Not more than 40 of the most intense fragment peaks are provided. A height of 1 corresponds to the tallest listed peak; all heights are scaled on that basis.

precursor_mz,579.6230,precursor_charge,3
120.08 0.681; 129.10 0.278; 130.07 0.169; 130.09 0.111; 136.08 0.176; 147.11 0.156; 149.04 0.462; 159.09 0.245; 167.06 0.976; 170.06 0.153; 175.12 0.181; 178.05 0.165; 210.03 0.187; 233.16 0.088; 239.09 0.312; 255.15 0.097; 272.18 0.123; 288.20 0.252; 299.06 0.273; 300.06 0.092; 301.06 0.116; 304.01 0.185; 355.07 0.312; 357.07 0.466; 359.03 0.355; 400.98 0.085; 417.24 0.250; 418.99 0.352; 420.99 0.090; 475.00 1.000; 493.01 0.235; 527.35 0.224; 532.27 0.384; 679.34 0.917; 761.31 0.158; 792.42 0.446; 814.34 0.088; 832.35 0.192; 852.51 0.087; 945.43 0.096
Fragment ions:
- imm F, 120.08
- imm Y, 136.08
- y(1), 175.12
- y(2), 288.20
- y(3), 417.24
- y(4), 532.27
- y(5), 679.34
- b(7), 761.31
- y(6), 792.42
- b(8)-H2O, 814.34
- b(8), 832.35
- b(9), 945.43
Candidates: {"[Gln->pyro-Glu]-QKEGYGDALLFDELR": "99%"}
Modifications: cyclisation to pyroglutamate on the N-terminus
Formula: C78H117N19O26
Matched intensity: 34%
Order taken from the database: Q1-D7

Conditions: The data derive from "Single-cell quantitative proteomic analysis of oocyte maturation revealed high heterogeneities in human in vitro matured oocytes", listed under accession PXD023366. The sample is from Homo sapiens. Digested with trypsin. Spectra were recorded on Q Exactive HF using HCD fragmentation.